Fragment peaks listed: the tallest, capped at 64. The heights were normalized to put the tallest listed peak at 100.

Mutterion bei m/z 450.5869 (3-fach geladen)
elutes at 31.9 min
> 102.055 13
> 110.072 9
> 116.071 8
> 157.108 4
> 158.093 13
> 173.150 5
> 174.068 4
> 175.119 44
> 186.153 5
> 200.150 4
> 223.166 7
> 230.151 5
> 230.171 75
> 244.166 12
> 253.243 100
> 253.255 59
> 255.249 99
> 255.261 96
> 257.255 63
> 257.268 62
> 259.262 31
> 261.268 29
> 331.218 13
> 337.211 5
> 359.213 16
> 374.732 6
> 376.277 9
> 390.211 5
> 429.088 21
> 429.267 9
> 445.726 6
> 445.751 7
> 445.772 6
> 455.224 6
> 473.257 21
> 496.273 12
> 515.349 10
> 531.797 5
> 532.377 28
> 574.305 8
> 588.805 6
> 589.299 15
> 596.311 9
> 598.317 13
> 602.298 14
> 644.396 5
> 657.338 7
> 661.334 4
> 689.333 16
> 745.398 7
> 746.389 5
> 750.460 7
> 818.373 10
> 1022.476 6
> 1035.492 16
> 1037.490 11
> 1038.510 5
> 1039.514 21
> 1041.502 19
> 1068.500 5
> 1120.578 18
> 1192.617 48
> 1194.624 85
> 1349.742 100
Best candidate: [TMT6plex]-ENESEK[TMT6plex]R
How sure: confident, 99%
Mods: a TMT 6/10/11-plex tag on the N-terminus and a TMT 6/10/11-plex tag on K6 | Chemical formula: C50[13C]8H98N14[15N]2O20 | Monoisotopic mass: 1348.7352 Da | Share of listed intensity explained: 30% | Cleavages seen: 6 of 6 | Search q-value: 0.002 | Measured neutral mass: 1348.739 Da | Cleavage: one end was not made by the enzyme
Labelled peaks:
mz,ion
175.119,y1
532.377,y2
331.218,y3++
374.732,y4++
496.273,y6++
359.213,b1
473.257,b2
602.298,b3
689.333,b4
818.373,b5
157.108,y1-H2O
158.093,y1-NH3
515.349,y2-NH3
644.396,y3-NH3
574.305,a3
661.334,a4
1349.742,prec
102.055,imm E
230.171,tag ion

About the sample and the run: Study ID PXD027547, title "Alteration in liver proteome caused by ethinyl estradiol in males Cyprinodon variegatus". The sample originates from Cyprinodon variegatus. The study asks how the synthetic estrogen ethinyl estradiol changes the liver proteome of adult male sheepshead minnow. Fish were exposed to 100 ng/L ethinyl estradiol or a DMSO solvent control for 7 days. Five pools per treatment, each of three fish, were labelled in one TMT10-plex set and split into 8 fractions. Recorded for this sample: run type: fraction series; material: liver; sex: male; TMT mix: 5 ethinyl estradiol 100 ng/L pools and 5 solvent control (DMSO) pools; time: 7 days exposure. For digestion, trypsin was used. MS/MS acquired on LTQ Orbitrap Elite.